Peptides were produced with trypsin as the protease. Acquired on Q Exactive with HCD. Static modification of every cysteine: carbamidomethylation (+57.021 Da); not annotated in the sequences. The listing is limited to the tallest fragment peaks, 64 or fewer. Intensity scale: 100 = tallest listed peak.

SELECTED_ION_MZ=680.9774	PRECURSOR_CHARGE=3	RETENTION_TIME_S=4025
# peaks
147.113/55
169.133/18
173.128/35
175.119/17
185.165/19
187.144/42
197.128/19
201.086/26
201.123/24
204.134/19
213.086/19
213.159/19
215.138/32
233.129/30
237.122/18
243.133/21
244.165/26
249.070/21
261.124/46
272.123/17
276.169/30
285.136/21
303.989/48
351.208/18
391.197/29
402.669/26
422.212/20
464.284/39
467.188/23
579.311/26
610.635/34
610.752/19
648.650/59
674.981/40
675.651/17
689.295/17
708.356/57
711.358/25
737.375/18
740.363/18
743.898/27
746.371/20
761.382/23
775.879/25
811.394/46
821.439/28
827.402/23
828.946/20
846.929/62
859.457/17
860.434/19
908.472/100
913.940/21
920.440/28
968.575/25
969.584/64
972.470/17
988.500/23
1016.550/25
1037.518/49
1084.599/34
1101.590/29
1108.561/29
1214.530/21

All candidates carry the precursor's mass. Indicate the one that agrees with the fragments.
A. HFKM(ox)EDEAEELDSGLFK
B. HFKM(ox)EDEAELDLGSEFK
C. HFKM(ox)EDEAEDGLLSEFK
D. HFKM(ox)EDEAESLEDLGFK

D, which is HFKM(ox)EDEAESLEDLGFK. A count of matched b and y ions gives 10 for A, 8 for B, 8 for C and 14 for D.

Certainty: very strong
Fragment annotation: 147.11 = y1; 272.12 = b4-NH3²⁺; 276.17 = y2-H2O; 285.14 = b2; 351.21 = y3; 402.67 = b6²⁺; 464.28 = y4; 467.19 = b7²⁺; 579.31 = y5; 610.75 = b10²⁺; 674.98 = parent-H2O³⁺; 689.30 = b5; 708.36 = y6; 821.44 = y7; 908.47 = y8; 1037.52 = y9; 1108.56 = y10